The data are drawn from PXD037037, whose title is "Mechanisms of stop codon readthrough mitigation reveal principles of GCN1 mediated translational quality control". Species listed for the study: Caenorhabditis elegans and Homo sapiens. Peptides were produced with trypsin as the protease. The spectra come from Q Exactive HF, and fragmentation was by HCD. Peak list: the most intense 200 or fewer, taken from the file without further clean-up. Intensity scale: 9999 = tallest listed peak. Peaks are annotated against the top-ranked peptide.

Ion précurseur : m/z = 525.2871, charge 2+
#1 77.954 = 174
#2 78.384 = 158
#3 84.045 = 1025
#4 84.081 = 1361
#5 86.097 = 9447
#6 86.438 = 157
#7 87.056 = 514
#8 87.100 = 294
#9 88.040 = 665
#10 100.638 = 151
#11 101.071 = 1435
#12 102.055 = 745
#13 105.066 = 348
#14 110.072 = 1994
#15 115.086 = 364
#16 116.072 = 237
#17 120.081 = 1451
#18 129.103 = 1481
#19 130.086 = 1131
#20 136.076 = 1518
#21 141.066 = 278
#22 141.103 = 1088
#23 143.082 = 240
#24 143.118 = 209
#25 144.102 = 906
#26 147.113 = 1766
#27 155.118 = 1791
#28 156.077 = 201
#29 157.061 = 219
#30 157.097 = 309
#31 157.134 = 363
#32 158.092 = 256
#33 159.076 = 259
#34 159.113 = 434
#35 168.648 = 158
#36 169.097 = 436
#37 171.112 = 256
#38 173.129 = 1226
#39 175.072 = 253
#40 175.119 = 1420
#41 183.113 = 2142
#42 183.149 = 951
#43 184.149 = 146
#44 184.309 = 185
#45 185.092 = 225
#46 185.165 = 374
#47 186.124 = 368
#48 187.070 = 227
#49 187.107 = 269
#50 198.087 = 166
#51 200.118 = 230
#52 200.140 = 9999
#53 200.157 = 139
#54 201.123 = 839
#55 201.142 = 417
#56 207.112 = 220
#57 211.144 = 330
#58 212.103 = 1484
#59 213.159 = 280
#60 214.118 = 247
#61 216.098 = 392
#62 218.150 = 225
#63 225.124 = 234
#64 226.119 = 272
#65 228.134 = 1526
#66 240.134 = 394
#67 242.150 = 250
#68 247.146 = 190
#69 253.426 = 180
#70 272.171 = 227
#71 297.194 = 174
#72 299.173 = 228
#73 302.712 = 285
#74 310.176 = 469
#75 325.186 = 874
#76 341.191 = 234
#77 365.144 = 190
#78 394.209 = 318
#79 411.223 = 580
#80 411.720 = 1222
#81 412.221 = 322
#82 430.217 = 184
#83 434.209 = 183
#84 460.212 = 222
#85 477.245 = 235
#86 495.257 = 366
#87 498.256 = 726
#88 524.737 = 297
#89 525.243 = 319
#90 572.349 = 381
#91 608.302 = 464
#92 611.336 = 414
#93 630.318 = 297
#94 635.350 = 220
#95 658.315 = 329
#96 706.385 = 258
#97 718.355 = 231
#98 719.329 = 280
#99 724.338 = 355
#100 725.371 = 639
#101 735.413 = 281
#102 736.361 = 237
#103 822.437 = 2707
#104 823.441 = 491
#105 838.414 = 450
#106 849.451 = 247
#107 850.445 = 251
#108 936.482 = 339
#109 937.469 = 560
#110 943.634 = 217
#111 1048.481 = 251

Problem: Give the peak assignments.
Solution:
y1 +K	147.113
y2 +Y	310.176
y3 +T	411.223
y4 +S	498.256
y5 +L	611.336
y7 +PN	822.437
y7^2	411.720
b2 +NI	228.134
b3 +P	325.186
y1-18	129.103
y1-17	130.086
a1	87.056
a2	200.140
a3	297.194
internal-LS-28	173.129
internal-LS-18	183.113
internal-IP-28	183.149
internal-LS	201.123
internal-IP	211.144
internal-PN	212.103
internal-PNLS	412.221
immonium K-17	84.081
immonium L/I	86.097
immonium Y	136.076
immonium L/I M+1	87.100
a2 M+1	201.142
y7 M+1	823.441

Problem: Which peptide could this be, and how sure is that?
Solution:
1) NIPNLSTYK (confidence 99%)

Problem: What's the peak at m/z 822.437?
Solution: Peak m/z 822.437 -> y7: the last 7 residues (PNLSTYK), charge 1+.

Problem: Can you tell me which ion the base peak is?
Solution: m/z 200.140 corresponds to a2, i.e. the first 2 residues (NI), charge 1+, minus CO.

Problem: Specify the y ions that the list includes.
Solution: y1, y2, y3, y4, y5 and y7.

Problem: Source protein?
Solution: Brix domain-containing protein (lpd-6, O44991, Caenorhabditis elegans), residues 251 to 259.